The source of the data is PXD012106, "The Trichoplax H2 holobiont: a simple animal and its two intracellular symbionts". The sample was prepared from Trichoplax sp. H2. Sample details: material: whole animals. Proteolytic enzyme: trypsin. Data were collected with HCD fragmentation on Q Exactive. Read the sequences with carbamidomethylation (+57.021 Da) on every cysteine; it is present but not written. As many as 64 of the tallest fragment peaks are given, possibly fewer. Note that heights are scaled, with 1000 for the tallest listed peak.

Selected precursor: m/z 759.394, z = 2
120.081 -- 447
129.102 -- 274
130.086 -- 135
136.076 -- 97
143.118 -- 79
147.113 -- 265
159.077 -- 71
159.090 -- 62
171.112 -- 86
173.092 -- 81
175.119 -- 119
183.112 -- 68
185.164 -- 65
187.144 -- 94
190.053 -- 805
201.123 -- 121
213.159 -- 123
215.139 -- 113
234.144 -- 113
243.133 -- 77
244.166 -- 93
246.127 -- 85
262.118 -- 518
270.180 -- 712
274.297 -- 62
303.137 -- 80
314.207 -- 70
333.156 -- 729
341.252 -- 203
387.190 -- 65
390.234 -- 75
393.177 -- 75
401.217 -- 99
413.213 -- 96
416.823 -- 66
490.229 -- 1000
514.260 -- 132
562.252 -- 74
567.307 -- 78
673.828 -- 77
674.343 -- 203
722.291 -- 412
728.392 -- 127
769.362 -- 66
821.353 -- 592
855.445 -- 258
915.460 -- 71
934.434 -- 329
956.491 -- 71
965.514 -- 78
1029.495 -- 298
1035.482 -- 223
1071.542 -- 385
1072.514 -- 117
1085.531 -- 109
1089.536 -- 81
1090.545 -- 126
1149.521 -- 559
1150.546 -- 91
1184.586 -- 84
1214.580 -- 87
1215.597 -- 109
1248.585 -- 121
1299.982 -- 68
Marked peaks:
mz,ion
175.12,y1+ +R
562.25,y5+
722.29,y6+ +C
821.35,y7+ +V
934.43,y8+ +I
1035.48,y9+ +T
1149.52,y10+ +N
1248.59,y11+ +V
674.34,y12++ +V
171.11,b2+ +LG
270.18,b3+ +V
567.31,b6-NH3+
143.12,a2+
314.21,int TIV
Candidate: LGVVNTIVCSENGR (99%)
Theoretical neutral mass: 1516.7668 Da; Matched intensity: 30%; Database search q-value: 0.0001; Residues the ladder does not order: L1-G2, S10-G13